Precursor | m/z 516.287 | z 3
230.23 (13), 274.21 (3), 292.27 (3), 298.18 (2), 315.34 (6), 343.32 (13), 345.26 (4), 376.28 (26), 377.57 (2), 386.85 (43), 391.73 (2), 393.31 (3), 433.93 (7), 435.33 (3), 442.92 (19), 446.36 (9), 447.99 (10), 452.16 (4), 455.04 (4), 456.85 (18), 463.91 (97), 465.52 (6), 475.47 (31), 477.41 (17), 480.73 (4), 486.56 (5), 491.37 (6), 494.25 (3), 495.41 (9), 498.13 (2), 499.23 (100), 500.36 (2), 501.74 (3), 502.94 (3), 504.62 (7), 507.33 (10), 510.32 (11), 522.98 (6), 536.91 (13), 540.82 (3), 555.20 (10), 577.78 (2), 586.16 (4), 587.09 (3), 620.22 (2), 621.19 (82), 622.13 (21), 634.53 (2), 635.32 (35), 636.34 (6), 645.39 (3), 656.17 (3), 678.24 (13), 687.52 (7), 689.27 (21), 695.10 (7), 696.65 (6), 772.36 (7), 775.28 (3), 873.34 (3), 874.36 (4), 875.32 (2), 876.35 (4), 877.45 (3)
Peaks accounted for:
ion	m/z
y1+ +K(+229.16)	376.28
y2+ +V	475.47
y3+ +C(+57.02)	635.32
y4+ +H	772.36
y4++	386.85
y5++ +P	435.33
y6++ +G	463.91
b1+ +(+229.16)-Y	393.31
b3+ +ID	621.19
b4+ +G	678.24
b5+ +P	775.28
b6++ +H	456.85
b7++ +C(+57.02)	536.91
b6-H2O++	447.99
precursor-H2O+++	510.32
b3+ 13C	622.13
y3+ 13C	636.34
Peptide candidates: {"(+229.16)-YIDGPHC(+57.02)VK(+229.16)": "99%"}
Mods: a TMT 6/10/11-plex tag on the N-terminus, carbamidomethylation on C7 and a TMT 6/10/11-plex tag on K9
Chemical formula: C64[13C]8H113N15[15N]2O18S
Explained intensity: 54%
Organism: Homo sapiens

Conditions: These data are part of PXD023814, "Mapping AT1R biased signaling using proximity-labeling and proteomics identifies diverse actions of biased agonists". The specimen is from Homo sapiens. The sample: material: cells (streptavidin-enriched proximity-labeled proteins); genotype: doxycycline-inducible AT1R-APEX overexpression; extract: biotin-streptavidin enrichment; method: TMT multiplexed labeling, Orbitrap. Cleavage enzyme: trypsin. Fragmentation was done with CID. Fragment masses are of low resolution, good to about 0.5 m/z.